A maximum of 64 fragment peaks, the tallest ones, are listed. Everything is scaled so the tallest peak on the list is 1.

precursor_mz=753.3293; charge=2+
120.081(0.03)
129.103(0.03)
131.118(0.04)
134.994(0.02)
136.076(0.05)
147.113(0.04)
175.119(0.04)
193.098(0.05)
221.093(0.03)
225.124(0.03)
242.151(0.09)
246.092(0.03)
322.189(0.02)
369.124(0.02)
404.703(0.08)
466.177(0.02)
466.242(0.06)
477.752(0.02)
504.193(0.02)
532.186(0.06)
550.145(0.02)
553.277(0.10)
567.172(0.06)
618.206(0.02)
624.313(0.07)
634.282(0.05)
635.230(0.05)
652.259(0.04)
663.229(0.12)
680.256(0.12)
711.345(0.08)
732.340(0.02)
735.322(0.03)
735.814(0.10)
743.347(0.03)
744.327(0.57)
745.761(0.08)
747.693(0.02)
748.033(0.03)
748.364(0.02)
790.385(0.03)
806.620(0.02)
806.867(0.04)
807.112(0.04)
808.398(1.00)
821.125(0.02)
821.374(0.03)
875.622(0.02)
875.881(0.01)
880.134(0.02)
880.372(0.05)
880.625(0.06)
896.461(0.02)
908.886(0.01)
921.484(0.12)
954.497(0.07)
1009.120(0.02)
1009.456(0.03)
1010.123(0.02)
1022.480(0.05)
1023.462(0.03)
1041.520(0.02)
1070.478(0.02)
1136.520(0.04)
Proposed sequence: YM(+15.99)NC(+57.02)LPSASGSFR (very high, 99%)
Mods: oxidation on M2 and carbamidomethylation on C4
Monoisotopic mass: 1504.6439 Da
Matched intensity: 57%
Bonds covered: 8 of 12
Precursor neutral mass: 1504.644 Da
Order not fixed by the main ion series: Y1-C4, G10-S11
Identified fragments:
imm. F	120.081
imm. Y	136.076
y1	175.119
y2	322.189
y8²⁺	404.703
y4	466.242
y5	553.277
b4-H2O	567.172
y6	624.313
b5-H2O	680.256
y7	711.345
precursor-H2O²⁺	744.327
y8-H2O	790.385
y8	808.398
y9	921.484

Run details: This one is from Homo sapiens. Acquired with HCD fragmentation.